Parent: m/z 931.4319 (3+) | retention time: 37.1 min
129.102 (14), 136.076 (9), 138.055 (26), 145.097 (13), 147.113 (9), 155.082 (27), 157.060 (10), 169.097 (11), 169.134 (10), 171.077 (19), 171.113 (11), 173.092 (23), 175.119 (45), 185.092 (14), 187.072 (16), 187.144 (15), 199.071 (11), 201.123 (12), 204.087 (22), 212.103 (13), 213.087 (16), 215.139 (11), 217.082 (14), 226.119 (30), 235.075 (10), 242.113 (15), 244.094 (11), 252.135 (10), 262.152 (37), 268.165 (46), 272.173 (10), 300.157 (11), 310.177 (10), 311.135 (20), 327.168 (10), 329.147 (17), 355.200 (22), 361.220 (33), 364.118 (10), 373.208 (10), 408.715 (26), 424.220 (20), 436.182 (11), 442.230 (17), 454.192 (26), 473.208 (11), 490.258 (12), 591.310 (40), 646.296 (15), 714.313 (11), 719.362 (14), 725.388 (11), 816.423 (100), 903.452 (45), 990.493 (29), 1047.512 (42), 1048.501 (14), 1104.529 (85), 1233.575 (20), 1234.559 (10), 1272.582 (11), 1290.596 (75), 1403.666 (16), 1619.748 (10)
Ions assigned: y1+ = 175.119; y2+ = 262.152; y3+ = 361.220; y4+ = 490.258; y5+ = 591.310; y6+ = 719.362; y7+ = 816.423; y7++ = 408.715; y8+ = 903.452; y9+ = 990.493; y10+ = 1047.512; y11+ = 1104.529; y12+ = 1233.575; y13+ = 1290.596; y14+ = 1403.666; y16+ = 1619.748; b2+ = 173.092; b4+ = 373.208; y13-H2O+ = 1272.582; b2-H2O+ = 155.082; b3-H2O+ = 268.165; b4-H2O+ = 355.200; b5-H2O+ = 442.230; a2+ = 145.097; internal-LG = 171.113; internal-SP = 185.092; internal-GE = 187.072; internal-TL-CO = 187.144; internal-SE-H2O = 199.071; internal-LS = 201.123; internal-PD = 213.087; internal-TL = 215.139; internal-SE = 217.082; internal-PQ = 226.119; internal-M[+15.9949]S = 235.075; internal-PSG = 242.113; internal-GEG = 244.094; internal-ELG = 300.157; internal-PQT = 327.168; internal-SPSG = 329.147; internal-M[+15.9949]SE = 364.118; internal-PSGPD = 454.192; internal-PDLM[+15.9949] = 473.208
Proposed peptides:
* ATLSSPSGPDLM[+15.9949]SELGEGGSSPQTEVSR, 0.99
Modified residues: oxidation on M12 | Error: -2.8 ppm | Protein: LIM domain 7 (LMO7, A0ABI7W017) | Residues: 1113-1140 | Taxon: Felis catus | Neutral mass: 2791.274 Da | Order taken from the database: A1-T2, L3-S4, S5-M12, S13-E14

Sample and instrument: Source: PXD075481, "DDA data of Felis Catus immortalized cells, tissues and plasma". Sampled organism(s): Felis catus. The sample: material: brain tissue; health: healthy. Protease for the digest: trypsin. Instrument: Q Exactive HF (fragmentation by HCD).